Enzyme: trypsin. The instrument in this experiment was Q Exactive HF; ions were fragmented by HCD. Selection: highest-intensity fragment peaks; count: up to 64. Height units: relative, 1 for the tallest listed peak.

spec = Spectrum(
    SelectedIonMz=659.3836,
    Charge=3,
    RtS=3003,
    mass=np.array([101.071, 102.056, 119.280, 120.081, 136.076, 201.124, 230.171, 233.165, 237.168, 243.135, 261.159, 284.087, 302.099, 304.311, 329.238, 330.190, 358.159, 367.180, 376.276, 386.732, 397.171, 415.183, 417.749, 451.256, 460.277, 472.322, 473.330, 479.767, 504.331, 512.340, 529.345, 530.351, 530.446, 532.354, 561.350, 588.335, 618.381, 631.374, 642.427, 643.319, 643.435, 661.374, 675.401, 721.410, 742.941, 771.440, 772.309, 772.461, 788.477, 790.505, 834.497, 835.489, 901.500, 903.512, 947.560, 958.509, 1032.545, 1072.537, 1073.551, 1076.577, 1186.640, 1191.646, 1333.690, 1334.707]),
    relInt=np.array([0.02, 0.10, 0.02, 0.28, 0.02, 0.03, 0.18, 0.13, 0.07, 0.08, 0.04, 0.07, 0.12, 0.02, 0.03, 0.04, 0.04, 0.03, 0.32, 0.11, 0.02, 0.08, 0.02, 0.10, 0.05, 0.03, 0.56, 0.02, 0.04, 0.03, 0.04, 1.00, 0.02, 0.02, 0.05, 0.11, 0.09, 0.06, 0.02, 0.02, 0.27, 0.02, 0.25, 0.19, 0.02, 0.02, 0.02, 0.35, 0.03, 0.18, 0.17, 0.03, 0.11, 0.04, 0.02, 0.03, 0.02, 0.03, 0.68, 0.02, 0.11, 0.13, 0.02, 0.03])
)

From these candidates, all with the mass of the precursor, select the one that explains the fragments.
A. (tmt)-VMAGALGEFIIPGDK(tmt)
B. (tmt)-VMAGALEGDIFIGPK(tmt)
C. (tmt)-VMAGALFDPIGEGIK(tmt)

Selected: B, (tmt)-VMAGALEGDIFIGPK(tmt).

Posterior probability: 90%
Alternatives: (tmt)-VMAGALEGDLFIGPK(tmt) 10%
Marked peaks (top candidate):
imm E: 102.056
imm F: 120.081
intact tag: 230.171
internal IF-CO: 233.165
y2++: 237.168
internal LE: 243.135
internal IF: 261.159
internal EGD-H2O: 284.087
internal EGD: 302.099
b1: 329.238
y1: 376.276
internal LEGD: 415.183
b2: 460.277
y2: 473.330
y3-H2O: 512.340
y3: 530.351
b4: 588.335
y4: 643.435
b6: 772.461
y5: 790.505
b7: 901.500
b8: 958.509
b9: 1073.551
b10: 1186.640
b11: 1333.690